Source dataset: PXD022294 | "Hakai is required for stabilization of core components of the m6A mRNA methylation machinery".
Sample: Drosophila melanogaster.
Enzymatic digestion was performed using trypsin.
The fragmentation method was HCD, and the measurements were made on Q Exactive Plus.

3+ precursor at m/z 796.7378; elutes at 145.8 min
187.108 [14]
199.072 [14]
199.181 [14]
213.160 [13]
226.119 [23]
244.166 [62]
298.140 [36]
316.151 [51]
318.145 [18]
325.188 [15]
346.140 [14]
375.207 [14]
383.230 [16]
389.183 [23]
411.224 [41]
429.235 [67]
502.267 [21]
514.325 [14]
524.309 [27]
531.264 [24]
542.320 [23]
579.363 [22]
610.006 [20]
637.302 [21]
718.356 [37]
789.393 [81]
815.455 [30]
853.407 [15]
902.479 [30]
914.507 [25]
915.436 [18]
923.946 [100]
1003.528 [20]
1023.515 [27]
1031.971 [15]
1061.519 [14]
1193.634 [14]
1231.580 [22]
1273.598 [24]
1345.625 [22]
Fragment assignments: 244.17 y2 | 375.21 y3 | 718.36 y6 | 789.39 y7 | 902.48 y8 | 1003.53 y9 | 502.27 y9^2+ | 1231.58 y10 | 1345.63 y11 | 923.95 y16^2+ | 316.15 b3 | 429.24 b4 | 542.32 b5 | 915.44 y16-NH3^2+ | 199.07 b2-H2O | 298.14 b3-H2O | 411.22 b4-H2O | 524.31 b5-H2O | 514.33 a5 | 187.11 SV internal | 213.16 VL internal | 318.15 PGY internal | 389.18 PGYA internal
Candidates:
1) ESVLIPGYALNC[+125.0477]TIASQQMPK [99%]
Modified residues: N-ethylmaleimide on C12; Calculated mass: 2387.1865 Da; Intensity explained: 70%; Bond coverage: 11 of 20; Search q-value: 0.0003; Source protein: T-complex protein 1 subunit alpha (CCT1, P12613); Position in protein: 210-230; Taxon: Drosophila melanogaster; Order not fixed by the main ion series: E1-V3, P6-L10, S16-Q18, P20-K21